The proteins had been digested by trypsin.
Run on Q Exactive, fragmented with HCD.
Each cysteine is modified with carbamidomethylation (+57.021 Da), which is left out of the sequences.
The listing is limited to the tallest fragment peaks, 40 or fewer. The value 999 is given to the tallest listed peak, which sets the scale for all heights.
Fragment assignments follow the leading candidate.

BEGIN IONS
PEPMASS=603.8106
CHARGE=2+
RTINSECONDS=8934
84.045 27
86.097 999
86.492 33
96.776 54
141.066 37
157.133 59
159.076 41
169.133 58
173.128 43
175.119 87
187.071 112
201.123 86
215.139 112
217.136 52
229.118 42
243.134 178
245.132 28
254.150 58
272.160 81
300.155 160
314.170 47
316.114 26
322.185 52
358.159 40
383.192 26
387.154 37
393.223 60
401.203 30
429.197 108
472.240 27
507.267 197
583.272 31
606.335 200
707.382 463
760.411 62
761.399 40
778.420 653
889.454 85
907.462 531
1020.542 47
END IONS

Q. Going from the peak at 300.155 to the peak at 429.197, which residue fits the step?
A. Gap 129.042: glutamate (E), residue mass 129.043.

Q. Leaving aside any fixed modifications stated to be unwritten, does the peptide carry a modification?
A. The answer is no.

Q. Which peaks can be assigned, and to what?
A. {"175.119": "y1", "322.185": "y2", "393.223": "y3", "507.267": "y4", "606.335": "y5", "707.382": "y6", "778.420": "y7", "907.462": "y8", "1020.542": "y9", "187.071": "b2", "300.155": "b3", "429.197": "b4", "760.411": "y7-H2O", "761.399": "y7-NH3", "889.454": "y8-H2O", "583.272": "b6-H2O", "159.076": "a2", "272.160": "a3", "401.203": "a4", "173.128": "internal TV-CO", "201.123": "internal TV", "215.139": "internal IE-CO", "229.118": "internal DI", "243.134": "internal IE", "314.170": "internal IEA", "358.159": "internal DIE", "84.045": "immonium E-H2O", "86.097": "immonium L/I"}

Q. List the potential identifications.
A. ADIEATVNAFR
Confidence: confident

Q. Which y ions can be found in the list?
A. y1, y2, y3, y4, y5, y6, y7, y8 and y9.